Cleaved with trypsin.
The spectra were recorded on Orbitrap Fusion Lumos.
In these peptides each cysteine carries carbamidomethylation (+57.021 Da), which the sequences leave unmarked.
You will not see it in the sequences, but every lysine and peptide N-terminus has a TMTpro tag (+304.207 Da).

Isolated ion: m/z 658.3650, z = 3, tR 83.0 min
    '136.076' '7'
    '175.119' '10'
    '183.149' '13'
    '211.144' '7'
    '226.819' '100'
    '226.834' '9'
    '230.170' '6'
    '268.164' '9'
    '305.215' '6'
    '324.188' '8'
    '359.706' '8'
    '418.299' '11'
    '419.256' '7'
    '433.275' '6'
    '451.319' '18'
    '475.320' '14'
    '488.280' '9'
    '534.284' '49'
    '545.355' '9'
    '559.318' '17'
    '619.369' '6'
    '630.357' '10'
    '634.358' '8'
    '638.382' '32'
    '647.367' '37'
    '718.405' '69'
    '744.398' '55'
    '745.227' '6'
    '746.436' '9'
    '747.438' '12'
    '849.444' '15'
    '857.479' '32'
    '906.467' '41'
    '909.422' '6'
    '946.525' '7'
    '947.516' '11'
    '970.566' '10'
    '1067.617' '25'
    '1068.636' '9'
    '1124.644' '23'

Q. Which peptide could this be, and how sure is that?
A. NDIAMGPLINAAALER
Assignment confidence: 99%
Not ruled out: -

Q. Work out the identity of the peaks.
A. 175.119 y1, 183.149 int(PL-CO), 211.144 int(PL), 268.164 int(GPL), 305.215 intact tag, 419.256 b1, 488.280 y4, 534.284 b2, 559.318 y5, 619.369 a3, 630.357 y6, 647.367 b3, 718.405 b4, 744.398 y7, 849.444 b5, 857.479 y8, 906.467 b6, 970.566 y9, 1067.617 y10, 1124.644 y11

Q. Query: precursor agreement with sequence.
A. Taking 658.3652 as the calculated m/z, the error equals -0.2 ppm.